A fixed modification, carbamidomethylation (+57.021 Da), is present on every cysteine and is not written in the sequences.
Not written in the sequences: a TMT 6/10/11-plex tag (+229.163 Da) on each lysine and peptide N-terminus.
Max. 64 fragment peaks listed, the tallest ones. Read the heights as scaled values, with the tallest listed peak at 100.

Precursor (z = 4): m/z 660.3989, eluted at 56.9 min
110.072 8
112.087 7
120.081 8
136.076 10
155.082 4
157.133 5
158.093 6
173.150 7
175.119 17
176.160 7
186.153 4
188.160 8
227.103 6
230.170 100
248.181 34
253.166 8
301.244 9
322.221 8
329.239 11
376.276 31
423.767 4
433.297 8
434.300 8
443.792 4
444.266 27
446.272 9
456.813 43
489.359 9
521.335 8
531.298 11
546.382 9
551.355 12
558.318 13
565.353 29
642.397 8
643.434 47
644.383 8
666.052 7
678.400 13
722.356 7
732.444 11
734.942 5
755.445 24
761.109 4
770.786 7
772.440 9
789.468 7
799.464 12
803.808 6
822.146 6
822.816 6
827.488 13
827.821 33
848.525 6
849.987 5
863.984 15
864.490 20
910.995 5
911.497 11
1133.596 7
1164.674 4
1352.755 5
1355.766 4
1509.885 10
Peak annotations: 376.276: y1 +K; 489.359: y2 +I; 546.382: y3 +G; 643.434: y4 +P; 322.221: y4++; 456.813: y6++ +LR; 521.335: y7++ +E; 642.397: y9++ +LE; 1509.885: y11 +PE; 755.445: y11++; 732.444: y15+++; 770.786: y16+++ +D; 329.239: b1 +V; 444.266: b2 +D; 531.298: b3 +S; 644.383: b4 +L; 772.440: b5 +Q; 565.353: b6++ +K; 678.400: b8++ +PE; 734.942: b9++ +L; 799.464: b10++ +E; 863.984: b11++ +E; 666.052: b13+++ +LR; 301.244: a1; 155.082: int(PG); 227.103: int(PE); 112.087: imm(R-NH3); 230.170: cleaved tag; 864.490: b11++ isotope
Ranked matches:
  VDSLQKPELEELRPGIK: confident
Molecular formula: C110[13C]12H207N26[15N]3O34 | Explained intensity: 62% | Bonds covered: 14 of 16 | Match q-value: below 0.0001 | Protein's organism: Synechococcus elongatus

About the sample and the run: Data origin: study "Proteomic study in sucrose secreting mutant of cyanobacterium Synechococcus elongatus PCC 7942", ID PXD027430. Organism of origin: Synechococcus elongatus PCC 7942 = FACHB-805. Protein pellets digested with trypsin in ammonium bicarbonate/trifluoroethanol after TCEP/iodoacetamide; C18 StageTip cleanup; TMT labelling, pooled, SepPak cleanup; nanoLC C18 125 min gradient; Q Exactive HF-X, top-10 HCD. Sample conditions: strain: PCC 7942. The sample was digested using trypsin.